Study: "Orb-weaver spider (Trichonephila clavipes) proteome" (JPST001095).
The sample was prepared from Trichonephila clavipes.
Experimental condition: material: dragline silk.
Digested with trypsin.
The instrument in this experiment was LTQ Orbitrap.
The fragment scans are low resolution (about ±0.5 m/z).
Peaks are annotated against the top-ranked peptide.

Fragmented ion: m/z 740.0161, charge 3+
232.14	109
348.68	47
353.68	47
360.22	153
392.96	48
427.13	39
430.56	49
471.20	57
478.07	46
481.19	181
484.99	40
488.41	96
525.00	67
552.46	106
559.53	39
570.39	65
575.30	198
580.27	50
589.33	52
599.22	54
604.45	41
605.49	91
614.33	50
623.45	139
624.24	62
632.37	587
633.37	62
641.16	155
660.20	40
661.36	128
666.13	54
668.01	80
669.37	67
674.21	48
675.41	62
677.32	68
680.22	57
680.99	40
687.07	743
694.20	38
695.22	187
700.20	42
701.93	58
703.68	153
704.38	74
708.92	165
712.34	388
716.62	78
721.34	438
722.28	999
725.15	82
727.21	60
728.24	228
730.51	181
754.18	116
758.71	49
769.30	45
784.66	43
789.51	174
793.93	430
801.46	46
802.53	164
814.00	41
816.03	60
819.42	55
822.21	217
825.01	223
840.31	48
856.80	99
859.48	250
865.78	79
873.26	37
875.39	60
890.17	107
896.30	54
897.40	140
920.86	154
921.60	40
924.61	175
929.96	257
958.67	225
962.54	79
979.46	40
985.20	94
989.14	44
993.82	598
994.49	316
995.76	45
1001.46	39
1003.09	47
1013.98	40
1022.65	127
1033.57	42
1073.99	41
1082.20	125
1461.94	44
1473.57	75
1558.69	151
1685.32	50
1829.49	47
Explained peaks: 232.14 is y2 | 360.22 is y4 | 488.41 is y5 | 575.30 is y6 | 632.37 is y7 | 802.53 is y9 | 859.48 is y10 | 661.36 is y15²⁺ | 725.15 is y17²⁺ | 754.18 is y18²⁺ | 789.51 is y19²⁺ | 825.01 is y20²⁺ | 924.61 is y23²⁺ | 712.34 is b10 | 769.30 is b11 | 897.40 is b13 | 680.22 is b18²⁺ | 708.92 is b19²⁺ | 1473.57 is b20 | 793.93 is b21²⁺ | 822.21 is b22²⁺ | 929.96 is b24²⁺ | 958.67 is b25²⁺ | 993.82 is b26²⁺ | 614.33 is y7-H2O | 979.46 is y25-H2O²⁺ | 481.19 is b7-H2O | 920.86 is b24-H2O²⁺ | 985.20 is b26-H2O²⁺ | 728.24 is b20-H2O²⁺ or y8-NH3 | 1022.65 is b27²⁺ or y11 | 633.37 is y7 isotope
Possible identities:
1. GGQGAGAAAAGGAGQGGYGGLGSQGAGR: 99%
Modified residues: none
Explained intensity: 47%
Cleavages seen: 15 of 27
Precursor neutral mass: 2217.026 Da